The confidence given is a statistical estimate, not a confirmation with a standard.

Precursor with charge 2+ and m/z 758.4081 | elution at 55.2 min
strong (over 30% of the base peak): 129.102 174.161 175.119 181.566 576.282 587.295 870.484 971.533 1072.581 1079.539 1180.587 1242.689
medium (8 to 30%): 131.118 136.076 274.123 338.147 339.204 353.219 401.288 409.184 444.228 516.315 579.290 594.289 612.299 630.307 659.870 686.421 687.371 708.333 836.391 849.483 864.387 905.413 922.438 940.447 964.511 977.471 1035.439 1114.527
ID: LC(cam)K(ac)TTIK(ac)PWER
How sure: probable
Mods: carbamidomethylation on C2, acetylation on K3 and acetylation on K7; Elemental formula: C68H110N18O19S; Precursor error: +6.7 ppm; Share of listed intensity explained: 35%; Backbone bonds with an ion: 6 of 10; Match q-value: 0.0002; From protein: Vacuolar amino acid transporter 1 (AVT1, P47082); Species: Saccharomyces cerevisiae; Residues whose order the peaks leave open: L1-C2, I6-K7, P8-E10
Ion assignments: {"175.12": "y1", "274.12": "b2", "444.23": "b3", "587.30": "y4", "870.48": "y6", "971.53": "y7", "1072.58": "y8", "1242.69": "y9"}

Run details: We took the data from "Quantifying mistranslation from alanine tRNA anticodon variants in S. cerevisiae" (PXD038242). Species sampled: Saccharomyces cerevisiae. The study measures how much alanine is wrongly incorporated into yeast proteins when cells express one of 57 alanine tRNAs with altered anticodons. Each strain carries a single-copy plasmid with one tRNA variant under doxycycline induction, and the proteome is analysed by LC-MS/MS to detect substitutions of the codon-specified amino acid by alanine. Experimental condition: material: cells; medium: medium lacking leucine and uracil. Peptides were produced with trypsin as the protease. The instrument was Orbitrap Eclipse, and the fragmentation method was HCD.